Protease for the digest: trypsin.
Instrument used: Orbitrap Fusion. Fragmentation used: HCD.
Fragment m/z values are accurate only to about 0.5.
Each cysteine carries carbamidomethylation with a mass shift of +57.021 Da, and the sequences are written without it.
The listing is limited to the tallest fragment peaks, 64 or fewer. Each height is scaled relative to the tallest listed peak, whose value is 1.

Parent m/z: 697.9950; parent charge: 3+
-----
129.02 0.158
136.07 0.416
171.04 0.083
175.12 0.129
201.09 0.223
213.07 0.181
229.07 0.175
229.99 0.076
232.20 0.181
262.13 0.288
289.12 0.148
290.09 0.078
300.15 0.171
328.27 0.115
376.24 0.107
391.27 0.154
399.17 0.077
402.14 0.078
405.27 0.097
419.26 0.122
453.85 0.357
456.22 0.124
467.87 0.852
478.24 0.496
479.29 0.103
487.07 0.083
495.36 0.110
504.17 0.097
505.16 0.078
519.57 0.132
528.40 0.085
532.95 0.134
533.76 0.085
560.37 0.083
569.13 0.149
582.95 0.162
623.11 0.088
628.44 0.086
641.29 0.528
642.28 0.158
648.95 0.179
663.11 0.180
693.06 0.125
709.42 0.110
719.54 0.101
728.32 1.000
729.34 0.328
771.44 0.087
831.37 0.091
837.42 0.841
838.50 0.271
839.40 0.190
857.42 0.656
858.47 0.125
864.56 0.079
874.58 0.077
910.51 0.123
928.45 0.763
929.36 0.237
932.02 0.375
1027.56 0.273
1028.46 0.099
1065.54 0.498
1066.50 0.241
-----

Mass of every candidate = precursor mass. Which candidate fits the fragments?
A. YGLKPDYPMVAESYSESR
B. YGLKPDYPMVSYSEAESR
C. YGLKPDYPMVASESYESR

Candidate A. Counting the matched b and y ions gives 17 for A, 13 for B and 15 for C.

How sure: 99%
Assigned peaks: 175.12 y1; 262.13 y2; 391.27 y3; 478.24 y4; 641.29 y5; 728.32 y6; 857.42 y7; 928.45 y8; 1027.56 y9; 628.44 y11++; 837.42 b7; 419.26 b7++; 467.87 b8++; 1065.54 b9; 582.95 b10++; 136.07 imm. Y; 479.29 y4 isotope; 642.28 y5 isotope; 729.34 y6 isotope; 838.50 b7 isotope; 858.47 y7 isotope; 929.36 y8 isotope; 1028.46 y9 isotope; 1066.50 b9 isotope